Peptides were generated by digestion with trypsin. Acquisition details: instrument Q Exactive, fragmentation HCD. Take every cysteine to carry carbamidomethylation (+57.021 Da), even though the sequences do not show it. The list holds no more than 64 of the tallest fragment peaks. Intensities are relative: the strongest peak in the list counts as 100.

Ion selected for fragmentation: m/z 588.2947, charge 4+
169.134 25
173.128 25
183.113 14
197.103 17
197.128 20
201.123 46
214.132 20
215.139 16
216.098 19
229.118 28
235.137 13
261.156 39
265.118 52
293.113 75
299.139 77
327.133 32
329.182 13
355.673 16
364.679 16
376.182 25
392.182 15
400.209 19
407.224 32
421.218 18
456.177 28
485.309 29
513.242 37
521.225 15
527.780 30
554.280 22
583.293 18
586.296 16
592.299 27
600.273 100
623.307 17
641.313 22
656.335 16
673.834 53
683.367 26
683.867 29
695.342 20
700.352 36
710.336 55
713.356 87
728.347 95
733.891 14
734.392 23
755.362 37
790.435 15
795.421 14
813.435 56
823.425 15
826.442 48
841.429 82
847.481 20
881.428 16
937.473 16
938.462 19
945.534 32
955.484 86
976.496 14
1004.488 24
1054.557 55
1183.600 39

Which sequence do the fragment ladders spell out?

The 4+ precursor ion, m/z 588.2947, has neutral mass 2349.150 Da.

y series from the C-terminal end, starting value H2O + H+ (19.018):
y2 261.156: +242.138 = a gap that fits E + L/I, or K + N (order open)
y3 376.182: +115.026 = D
y4 513.242: +137.060 = H
y5 600.273: +87.031 = S
y6 713.356: +113.083 = L/I
y7 826.442: +113.086 = L/I
y8 955.484: +129.042 = E
y9 1054.557: +99.073 = V
y10 1183.600: +129.043 = E
How far from the last y ion to MH+? 1166.56 = an unresolved gap

b ions read from the N-terminal end; the starting point is a proton (1.007):
b2 214.132: +213.125 = a gap that fits G + R, or N + V (order open)
b3 400.209: +186.077 = W
b5 554.280: +154.071 = a gap that fits G + P (order open)
b6 641.313: +87.033 = S
b7 728.347: +87.034 = S
b8 841.429: +113.082 = L/I
b9 1004.488: +163.059 = Y

Across the two ladders, b 1004.488 to the complement of y 1183.600: 163.08 = Y

So far the sequence reads [gap 213.125]W[gap 154.071]SSLYYEVELLSHD[gap 242.138], with masses in place of the unread parts. Read L as L or I.

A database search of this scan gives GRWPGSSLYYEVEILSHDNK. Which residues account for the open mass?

The gap of 213.125 is GR, calculated 213.123.
The gap of 154.071 is PG, calculated 154.074.
The gap of 242.138 is NK, calculated 242.138.
The whole peptide comes to 2349.139 Da, against 2349.150 measured.

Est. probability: 99%
Annotated peaks:
173.128: internal-SL-CO
183.113: internal-SL-H2O
197.103: b_2-NH3
201.123: internal-SL
214.132: b_2
229.118: internal-EV
261.156: y_2
265.118: internal-YE-CO
293.113: internal-YE
299.139: internal-YY-CO
327.133: internal-YY
355.673: b_7-H2O²⁺
364.679: b_7²⁺
376.182: y_3
392.182: internal-YEV
400.209: b_3
421.218: b_8²⁺
456.177: internal-YYE
513.242: y_4
521.225: internal-YEVE
527.780: y_9²⁺
554.280: b_5
583.293: y_10-H2O²⁺
592.299: y_10²⁺
600.273: y_5
623.307: b_6-H2O
641.313: b_6
673.834: y_11²⁺
695.342: y_6-H2O
700.352: a_7
710.336: b_7-H2O
713.356: y_6
728.347: b_7
755.362: y_12²⁺
813.435: a_8
823.425: b_8-H2O
826.442: y_7
841.429: b_8
937.473: y_8-H2O
938.462: y_8-NH3
955.484: y_8
976.496: a_9
1004.488: b_9
1054.557: y_9
1183.600: y_10